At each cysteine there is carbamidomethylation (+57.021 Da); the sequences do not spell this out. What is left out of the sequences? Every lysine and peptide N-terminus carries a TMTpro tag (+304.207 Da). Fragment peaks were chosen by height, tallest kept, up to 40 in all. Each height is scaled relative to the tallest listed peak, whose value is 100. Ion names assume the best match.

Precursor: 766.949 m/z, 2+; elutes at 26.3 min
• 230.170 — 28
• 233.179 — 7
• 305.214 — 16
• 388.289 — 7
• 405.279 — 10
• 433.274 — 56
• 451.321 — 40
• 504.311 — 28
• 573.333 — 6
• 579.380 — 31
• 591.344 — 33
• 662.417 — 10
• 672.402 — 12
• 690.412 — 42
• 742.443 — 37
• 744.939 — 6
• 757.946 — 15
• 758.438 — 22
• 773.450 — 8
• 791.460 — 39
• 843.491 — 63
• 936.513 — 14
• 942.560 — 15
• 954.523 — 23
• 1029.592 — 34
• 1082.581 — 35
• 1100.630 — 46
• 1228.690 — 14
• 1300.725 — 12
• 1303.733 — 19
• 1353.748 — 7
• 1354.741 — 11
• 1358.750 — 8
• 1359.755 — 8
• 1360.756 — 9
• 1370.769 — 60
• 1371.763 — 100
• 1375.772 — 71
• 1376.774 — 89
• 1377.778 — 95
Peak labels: y1 at 451.321, y2 at 579.380, y3 at 742.443, y4 at 843.491, y5 at 942.560, y6 at 1029.592, y7 at 1100.630, b1 at 433.274, b2 at 504.311, b3 at 591.344, b4 at 690.412, b5 at 791.460, b6 at 954.523, b7 at 1082.581, b3-H2O at 573.333, b4-H2O at 672.402, b5-H2O at 773.450, b6-H2O at 936.513, a1 at 405.279, a4 at 662.417, parent-H2O^2+ at 757.946, parent-NH3^2+ at 758.438, tag ion at 305.214
Best match: QASVTYQK (secure)
Calculated mass: 1531.8855 Da
Intensity explained: 54%
Cleavages seen: 7 of 7
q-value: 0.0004
Residues the ladder does not order: none

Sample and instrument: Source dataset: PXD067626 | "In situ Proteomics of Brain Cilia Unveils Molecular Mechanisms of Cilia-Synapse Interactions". Material from Mus musculus was analysed. Sample conditions: extract: streptavidin-enriched biotinylated proteins; fraction: fraction 7. Proteolysis: trypsin. How were the ions fragmented? By HCD.